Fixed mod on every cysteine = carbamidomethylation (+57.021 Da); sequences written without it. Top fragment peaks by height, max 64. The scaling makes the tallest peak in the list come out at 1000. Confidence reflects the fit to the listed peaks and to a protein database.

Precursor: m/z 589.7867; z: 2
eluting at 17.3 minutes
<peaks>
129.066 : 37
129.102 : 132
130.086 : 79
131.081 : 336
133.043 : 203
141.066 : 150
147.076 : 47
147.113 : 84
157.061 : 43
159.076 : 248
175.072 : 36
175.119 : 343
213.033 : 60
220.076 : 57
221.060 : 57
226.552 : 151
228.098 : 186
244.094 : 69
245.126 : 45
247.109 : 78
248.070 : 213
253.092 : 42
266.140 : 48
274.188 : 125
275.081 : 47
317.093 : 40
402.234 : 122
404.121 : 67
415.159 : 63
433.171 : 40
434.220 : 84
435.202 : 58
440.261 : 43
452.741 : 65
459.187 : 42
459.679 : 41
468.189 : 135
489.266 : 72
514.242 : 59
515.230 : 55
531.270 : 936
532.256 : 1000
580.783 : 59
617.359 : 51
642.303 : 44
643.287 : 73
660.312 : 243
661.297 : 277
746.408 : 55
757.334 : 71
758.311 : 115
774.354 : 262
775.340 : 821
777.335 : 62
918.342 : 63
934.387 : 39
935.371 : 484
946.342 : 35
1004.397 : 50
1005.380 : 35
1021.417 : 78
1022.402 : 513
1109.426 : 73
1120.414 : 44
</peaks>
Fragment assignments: {"147.113": "y(1) +K", "402.234": "y(4) +PGT", "489.266": "y(5) +S", "617.359": "y(6) +K", "746.408": "y(7) +E", "452.741": "y(9)²⁺ +GT", "433.171": "b(4)", "777.335": "b(7) +EKS", "129.102": "y(1)-H2O", "130.086": "y(1)-NH3", "415.159": "b(4)-H2O", "247.109": "a(2)", "580.783": "precursor-H2O²⁺"}
Ranking:
#1 (-17.03)-QYGTEKSPGTK	good, 90%
Modified residues: cyclisation to pyroglutamate on the N-terminus
Molecular formula: C51H79N13O19
Precursor mass error: -2.3 ppm
Intensity explained: 10%
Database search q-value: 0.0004
From protein: NADH-quinone oxidoreductase subunit NuoF (CBS1_03035, A0ABX5QRD5)
Position in protein: 344-354
Taxon: Fervidobacterium changbaicum

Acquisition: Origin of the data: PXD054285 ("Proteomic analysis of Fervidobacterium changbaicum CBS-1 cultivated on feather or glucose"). Taxonomy: Fervidobacterium changbaicum. Digested with trypsin. Mass spectrometer used: Orbitrap Exploris 480.